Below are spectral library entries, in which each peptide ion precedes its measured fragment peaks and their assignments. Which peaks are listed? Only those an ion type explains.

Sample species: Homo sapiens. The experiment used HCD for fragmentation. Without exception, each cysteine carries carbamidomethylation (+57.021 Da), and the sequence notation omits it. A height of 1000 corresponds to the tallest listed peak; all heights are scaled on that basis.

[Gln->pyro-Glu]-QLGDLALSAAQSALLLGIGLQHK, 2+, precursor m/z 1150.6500
[129.103 51] (y1-H2O)
[130.086 29] (y1-NH3)
[147.113 26] (y1)
[197.128 42] (a2)
[201.124 35] (internal LS)
[254.148 54] (a3)
[397.169 373] (b4)
[482.260 232] (a5)
[510.254 596] (b5)
[563.279 68] (b6-H2O)
[581.290 1000] (b6)
[582.329 171] (y5)
[694.372 295] (b7)
[752.438 314] (y7)
[763.398 55] (b8-H2O)
[834.436 65] (b9-H2O)
[865.523 179] (y8)
[978.608 63] (y9)
[1091.693 66] (y10)
[1162.726 72] (y11)
[1249.743 244] (y12)
[1448.842 302] (y14)
[1519.885 170] (y15)
[1606.931 330] (y16)
[1719.996 80] (y17)
ID confidence: high

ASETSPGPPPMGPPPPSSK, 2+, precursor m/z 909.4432
[127.087 71] (internal PG-CO)
[147.113 63] (y1)
[155.081 216] (internal PG)
[185.092 81] (internal SP)
[234.145 85] (y2)
[252.135 133] (internal PGP)
[270.109 150] (b3-H2O)
[288.119 87] (b3)
[300.119 185] (internal SET-H2O)
[318.129 61] (internal SET)
[321.177 73] (y3)
[349.187 115] (internal PGPP)
[418.227 146] (y4)
[458.189 168] (b5-H2O)
[480.227 70] (internal PPPMG)
[515.283 345] (y5)
[546.281 423] (y11^2)
[577.283 72] (internal PGPPPM)
[594.807 1000] (y12^2)
[612.334 354] (y6)
[671.845 290] (y14^2)
[691.379 64] (y7-H2O)
[709.387 665] (y7)
[766.410 369] (y8)
[994.503 470] (y10)
[1091.556 765] (y11)
[1188.608 697] (y12)
[1227.625 55] (y13-H2O)
[1245.630 278] (y13)
[1342.682 867] (y14)
[1429.724 70] (y15)
ID confidence: high

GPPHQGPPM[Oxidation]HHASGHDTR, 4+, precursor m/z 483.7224
[110.072 232] (immonium H)
[127.087 669] (a2)
[155.082 312] (b2)
[175.119 75] (y1)
[207.124 69] (internal PH-CO)
[235.119 411] (internal PH)
[266.123 51] (internal HQ)
[276.167 1000] (y2)
[363.176 61] (internal PHQ)
[389.193 47] (b4)
[391.197 84] (y3)
[421.193 57] (y11^3)
[440.706 115] (y8^2)
[467.724 48] (precursor-CH4SO^4)
[467.972 73] (precursor-CH4SO^4 13C)
[468.222 53] (precursor-CH4SO^4 13C2)
[509.233 125] (y9^2)
[517.249 107] (b5)
[560.922 144] (y15^3)
[574.273 88] (b6)
[585.270 49] (y5)
[593.270 353] (y16^3)
[599.279 119] (y11-CH4SO^2)
[631.278 230] (y11^2)
[647.804 56] (y12-CH4SO^2)
[648.306 66] (y12-CH4SO^2 13C)
[672.306 141] (y6)
[676.314 94] (y13-CH4SO^2)
[679.804 62] (y12^2)
[680.310 65] (y12^2 13C)
[708.315 151] (y13^2)
[743.343 213] (y7)
[763.341 89] (y14-H2O^2)
[763.833 116] (y14-NH3^2)
[764.337 120] (y14-NH3^2 13C)
[772.340 52] (y14^2)
[880.407 91] (y8)
ID confidence: high